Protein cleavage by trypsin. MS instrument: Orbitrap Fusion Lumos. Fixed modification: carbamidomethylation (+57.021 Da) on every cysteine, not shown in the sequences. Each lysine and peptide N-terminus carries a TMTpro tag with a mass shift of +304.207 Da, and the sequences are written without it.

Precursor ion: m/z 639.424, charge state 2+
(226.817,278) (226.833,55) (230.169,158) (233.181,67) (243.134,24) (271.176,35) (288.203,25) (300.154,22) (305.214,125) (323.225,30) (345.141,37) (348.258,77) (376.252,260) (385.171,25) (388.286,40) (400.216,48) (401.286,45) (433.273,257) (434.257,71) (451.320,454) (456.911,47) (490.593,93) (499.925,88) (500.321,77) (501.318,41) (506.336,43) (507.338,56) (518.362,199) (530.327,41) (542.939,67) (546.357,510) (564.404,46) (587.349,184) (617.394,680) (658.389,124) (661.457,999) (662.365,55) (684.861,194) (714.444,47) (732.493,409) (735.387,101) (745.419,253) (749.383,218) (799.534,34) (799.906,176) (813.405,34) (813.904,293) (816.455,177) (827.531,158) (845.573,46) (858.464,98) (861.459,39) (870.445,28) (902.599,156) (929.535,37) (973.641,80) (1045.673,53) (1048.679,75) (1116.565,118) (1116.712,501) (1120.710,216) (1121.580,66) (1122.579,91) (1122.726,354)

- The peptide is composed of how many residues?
  Peptide length = 7 residues.

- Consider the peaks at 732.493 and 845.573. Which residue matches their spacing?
  The gap amounts to 113.080; the matching residue is leucine or isoleucine (L/I) at residue mass 113.084.

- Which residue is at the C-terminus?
  Lysine [K].

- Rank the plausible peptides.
  AGIAPIK, secure, 99%

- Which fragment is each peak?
  m/z 305.214: tag ion
m/z 348.258: a1
m/z 376.252: b1
m/z 433.273: b2
m/z 451.320: y1
m/z 518.362: a3
m/z 546.357: b3
m/z 564.404: y2
m/z 617.394: b4
m/z 661.457: y3
m/z 714.444: b5
m/z 732.493: y4
m/z 799.534: a6
m/z 827.531: b6
m/z 845.573: y5
m/z 902.599: y6
Further peaks fit a co-eluting peptide: EVEHLRGENEELASAGEIIR/4 at m/z 639.59, with y2 288.203, y3 401.286, y4 530.327, y5 587.349, y6 658.389, b3 662.365, y7 745.419, y8 816.455, y9 929.535